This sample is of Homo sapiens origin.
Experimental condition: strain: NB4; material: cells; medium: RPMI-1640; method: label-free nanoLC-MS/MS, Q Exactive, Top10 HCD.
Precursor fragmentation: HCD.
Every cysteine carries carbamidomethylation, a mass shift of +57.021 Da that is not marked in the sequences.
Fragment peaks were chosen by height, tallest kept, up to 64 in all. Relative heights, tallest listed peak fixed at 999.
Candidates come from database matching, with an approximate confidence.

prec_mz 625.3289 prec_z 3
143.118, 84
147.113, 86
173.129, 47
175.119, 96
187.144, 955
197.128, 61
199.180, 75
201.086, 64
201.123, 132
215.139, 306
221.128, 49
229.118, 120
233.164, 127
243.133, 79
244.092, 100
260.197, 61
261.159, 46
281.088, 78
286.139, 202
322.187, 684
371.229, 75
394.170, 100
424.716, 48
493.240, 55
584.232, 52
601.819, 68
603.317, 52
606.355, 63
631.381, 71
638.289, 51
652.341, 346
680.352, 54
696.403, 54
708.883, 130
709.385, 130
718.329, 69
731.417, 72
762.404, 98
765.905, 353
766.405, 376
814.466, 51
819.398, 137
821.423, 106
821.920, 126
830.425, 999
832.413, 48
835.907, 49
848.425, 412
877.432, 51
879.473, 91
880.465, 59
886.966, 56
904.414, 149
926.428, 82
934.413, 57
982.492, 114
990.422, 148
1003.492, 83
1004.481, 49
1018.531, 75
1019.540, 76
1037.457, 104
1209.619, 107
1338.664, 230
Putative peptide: TLENITNLRPVGEDFR
P(correct): 99%
Formula: C81H132N24O27; Monoisotopic mass: 1872.9694 Da; Mass error: -2.4 ppm; Share of listed intensity explained: 58%; Protein's organism: Homo sapiens
Peaks accounted for: 830.425 y14^2 | 187.144 a2 | 322.187 y2 | 766.405 y13^2 M+1 | 765.905 y13^2 | 652.341 y11^2 | 215.139 b2 | 286.139 internal-VGE | 819.398 y7 | 708.883 y12^2 | 709.385 y12^2 M+1 | 821.920 y14-17^2 | 821.423 y14-18^2 | 244.092 internal-EN | 175.119 y1 | 243.133 internal-LE | 601.819 y10^2 | 197.128 b2-18 | 886.966 y15^2